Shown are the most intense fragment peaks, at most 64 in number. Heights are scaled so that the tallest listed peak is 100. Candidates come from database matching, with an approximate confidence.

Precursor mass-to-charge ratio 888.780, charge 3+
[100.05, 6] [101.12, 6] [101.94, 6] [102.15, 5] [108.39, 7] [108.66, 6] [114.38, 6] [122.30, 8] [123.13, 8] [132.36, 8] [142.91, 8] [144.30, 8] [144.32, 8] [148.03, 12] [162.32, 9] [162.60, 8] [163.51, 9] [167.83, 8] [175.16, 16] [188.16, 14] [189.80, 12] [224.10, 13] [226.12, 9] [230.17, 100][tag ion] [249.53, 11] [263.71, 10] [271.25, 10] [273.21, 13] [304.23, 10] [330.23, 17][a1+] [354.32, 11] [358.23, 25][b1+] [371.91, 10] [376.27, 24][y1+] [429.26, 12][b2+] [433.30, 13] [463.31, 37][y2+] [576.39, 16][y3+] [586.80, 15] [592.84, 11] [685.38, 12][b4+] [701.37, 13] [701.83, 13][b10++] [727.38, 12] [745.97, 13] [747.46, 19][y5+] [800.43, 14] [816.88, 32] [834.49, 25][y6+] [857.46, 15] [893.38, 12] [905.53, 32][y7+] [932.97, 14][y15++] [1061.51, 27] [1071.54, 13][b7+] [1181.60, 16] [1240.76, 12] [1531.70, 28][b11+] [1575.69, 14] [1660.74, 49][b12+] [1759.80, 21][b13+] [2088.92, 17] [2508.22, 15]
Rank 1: (+229.16)-QAQQDRDEMAEEVASGNLSK(+229.16)
Estimated confidence: near certain
Modified residues: a TMT 6/10/11-plex tag on the N-terminus and a TMT 6/10/11-plex tag on K20
Calculated monoisotopic mass: 2663.3227 Da
Intensity explained: 47%
Cleavages seen: 14 of 19
Source protein: Myosin-14 (Myh14, Q6URW6)
Position in protein: 1726-1745
Residues the ladder does not order: R6-D7, E8-A10, G16-N17

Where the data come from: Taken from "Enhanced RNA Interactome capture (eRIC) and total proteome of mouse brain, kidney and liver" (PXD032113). The material is from Mus musculus. Ex vivo enhanced RNA interactome capture (eRIC) was used to define the RNA-bound proteomes of mouse brain, kidney and liver, comparing UV-crosslinked organ cryosections with non-crosslinked controls and with the total proteome input. Experimental condition: strain: C57BL/6J; genotype: wild type. The digest was prepared with trypsin. Analysis was carried out on Orbitrap Fusion Lumos.